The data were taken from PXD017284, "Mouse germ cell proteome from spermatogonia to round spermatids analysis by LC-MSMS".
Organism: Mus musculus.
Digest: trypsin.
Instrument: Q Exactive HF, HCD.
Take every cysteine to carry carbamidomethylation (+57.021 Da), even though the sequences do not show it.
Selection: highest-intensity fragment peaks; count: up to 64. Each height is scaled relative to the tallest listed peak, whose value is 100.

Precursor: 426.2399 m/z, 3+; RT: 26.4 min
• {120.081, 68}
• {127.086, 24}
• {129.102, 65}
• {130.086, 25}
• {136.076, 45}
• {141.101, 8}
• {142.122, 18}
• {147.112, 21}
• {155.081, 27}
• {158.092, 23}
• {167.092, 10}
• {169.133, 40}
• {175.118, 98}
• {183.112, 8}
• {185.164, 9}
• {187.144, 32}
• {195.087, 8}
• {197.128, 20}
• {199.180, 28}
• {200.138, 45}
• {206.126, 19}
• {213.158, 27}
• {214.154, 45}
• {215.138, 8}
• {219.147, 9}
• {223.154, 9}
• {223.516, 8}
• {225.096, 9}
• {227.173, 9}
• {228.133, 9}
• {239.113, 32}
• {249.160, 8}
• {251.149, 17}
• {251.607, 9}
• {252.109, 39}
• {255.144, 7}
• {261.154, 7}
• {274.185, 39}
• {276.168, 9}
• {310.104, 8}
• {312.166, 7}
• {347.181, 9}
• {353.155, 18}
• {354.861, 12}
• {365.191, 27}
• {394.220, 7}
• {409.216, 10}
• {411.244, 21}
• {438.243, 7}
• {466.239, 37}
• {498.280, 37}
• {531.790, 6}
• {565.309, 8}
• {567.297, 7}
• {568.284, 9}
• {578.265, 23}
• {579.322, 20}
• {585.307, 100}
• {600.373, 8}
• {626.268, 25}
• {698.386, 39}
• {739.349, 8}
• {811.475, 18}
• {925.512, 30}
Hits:
1. LTHNLLSSHVR: very strong, 99%
Molecular formula: C55H93N19O16
Precursor error: -5.4 ppm
Share of listed intensity explained: 44%
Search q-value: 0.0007
From protein: Multifunctional methyltransferase subunit TRM112-like protein (Trmt112, Q9DCG9)
Protein's organism: Mus musculus
Measured neutral mass: 1275.698 Da
Peptide ends: one end was not made by the enzyme
Stretches of unproven order: L1-T2
Fragment annotation: 175.12 y1+, 274.19 y2+, 411.24 y3+, 206.13 y3++, 498.28 y4+, 585.31 y5+, 698.39 y6+, 811.48 y7+, 925.51 y8+, 531.79 y9++, 354.86 y9+++, 215.14 b2+, 466.24 b4+, 579.32 b5+, 158.09 y1-NH3+, 394.22 y3-NH3+, 567.30 y5-H2O+, 568.28 y5-NH3+, 197.13 b2-H2O+, 187.14 a2+, 438.24 a4+, 353.16 internal THN, 365.19 internal HNL